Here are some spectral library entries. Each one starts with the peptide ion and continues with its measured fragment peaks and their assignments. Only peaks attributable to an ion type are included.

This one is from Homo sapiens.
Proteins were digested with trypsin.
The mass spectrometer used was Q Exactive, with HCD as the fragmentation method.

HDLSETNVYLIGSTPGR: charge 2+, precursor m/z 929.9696
1. 110.0715 (0.868) (Imm-H)
2. 136.0755 (0.133) (Imm-Y)
3. 175.1187 (0.084) (y1)
4. 201.1233 (0.068) (internal LS)
5. 235.0818 (0.091) (b2-18)
6. 253.0925 (1.000) (b2)
7. 312.1658 (0.109) (y3-17)
8. 329.1934 (0.171) (y3)
9. 348.1659 (0.464) (b3-18)
10. 366.1771 (0.199) (b3)
11. 430.2412 (0.076) (y4)
12. 435.1973 (0.105) (b4-18)
13. 453.2083 (0.056) (b4)
14. 517.2690 (0.062) (y5)
15. 554.2590 (0.042) (a5)
16. 564.2402 (0.085) (b5-18)
17. 574.2932 (0.471) (y6)
18. 582.2491 (0.097) (b5)
19. 665.2813 (0.058) (b6-18)
20. 683.2943 (0.055) (b6)
21. 687.3757 (0.218) (y7)
22. 779.3245 (0.041) (b7-18)
23. 797.3387 (0.105) (b7)
24. 800.4603 (0.214) (y8)
25. 879.3831 (0.056) (b8-17)
26. 896.4047 (0.115) (b8)
27. 920.9640 (0.109) (precursor-18^2)
28. 921.4598 (0.170) (precursor-17^2)
29. 963.5253 (0.344) (y9)
30. 1059.4735 (0.086) (b9)
31. 1062.5887 (0.092) (y10)
32. 1172.5552 (0.055) (b10)
33. 1176.6338 (0.119) (y11)
34. 1277.6836 (0.180) (y12)
35. 1406.7307 (0.109) (y13)
36. 1493.7527 (0.211) (y14)
37. 1606.8339 (0.151) (y15)
38. 1721.8674 (0.092) (y16)
39. 1722.8599 (0.128) (y16 M+1)
Est. probability: 0.99

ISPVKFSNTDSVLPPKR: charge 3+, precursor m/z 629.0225
1. 120.0807 (0.259) (Imm-F)
2. 159.1125 (0.038) (internal SV-28)
3. 169.1333 (0.152) (internal PV-28)
4. 173.1282 (0.182) (a2)
5. 175.1187 (0.220) (y1)
6. 185.0918 (0.029) (internal SP)
7. 187.1075 (0.043) (internal SV)
8. 197.1286 (0.071) (internal PV)
9. 201.1228 (0.123) (b2)
10. 226.1547 (0.017) (internal PK)
11. 249.1628 (0.157) (y4^2)
12. 284.1604 (0.028) (internal SPV)
13. 305.7051 (0.030) (y5^2)
14. 323.2086 (0.050) (internal PPK)
15. 325.2233 (0.043) (internal PVK)
16. 400.2661 (0.140) (y3)
17. 480.2943 (0.060) (y4-17)
18. 497.3191 (1.000) (y4)
19. 610.4017 (0.248) (y5)
20. 709.4719 (0.059) (y6)
21. 736.3967 (0.039) (y13-17^2)
22. 744.9109 (0.075) (y13^2)
23. 796.5020 (0.119) (y7)
24. 842.9643 (0.050) (y15^2)
25. 911.5229 (0.039) (y8)
26. 1213.6566 (0.052) (y11)
Est. probability: 0.99

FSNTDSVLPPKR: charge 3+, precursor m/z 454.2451
1. 120.0808 (1.000) (Imm-F)
2. 175.1190 (0.136) (y1)
3. 188.1024 (0.020) (internal NT-28)
4. 198.0862 (0.024) (internal NT-18)
5. 202.0829 (0.078) (internal SN)
6. 207.1123 (0.141) (a2)
7. 216.0970 (0.031) (internal NT)
8. 235.1067 (0.024) (b2)
9. 249.1628 (0.109) (y4^2)
10. 304.1131 (0.021) (internal TDS)
11. 323.2074 (0.040) (internal PPK)
12. 400.2654 (0.143) (y3)
13. 497.3188 (0.628) (y4)
14. 610.4000 (0.239) (y5)
15. 709.4706 (0.024) (y6)
16. 796.4968 (0.104) (y7)
17. 911.5311 (0.040) (y8)
Est. probability: 0.99

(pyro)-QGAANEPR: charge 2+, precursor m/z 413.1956
1. 112.0871 (0.057) (Imm-R-17)
2. 141.0650 (0.034) (a2)
3. 158.0914 (0.051) (y1-17)
4. 169.0609 (0.066) (b2)
5. 175.1185 (0.419) (y1)
6. 186.0876 (0.054) (internal AN)
7. 212.1033 (0.078) (a3)
8. 240.0974 (0.066) (b3)
9. 255.1444 (0.156) (y2-17)
10. 272.1712 (1.000) (y2)
11. 383.2018 (0.043) (y3-18)
12. 401.2139 (0.085) (y3)
13. 498.2303 (0.212) (y4-17)
14. 515.2562 (0.461) (y4)
15. 569.2651 (0.187) (y5-17)
16. 586.2935 (0.197) (y5)
Est. probability: 0.99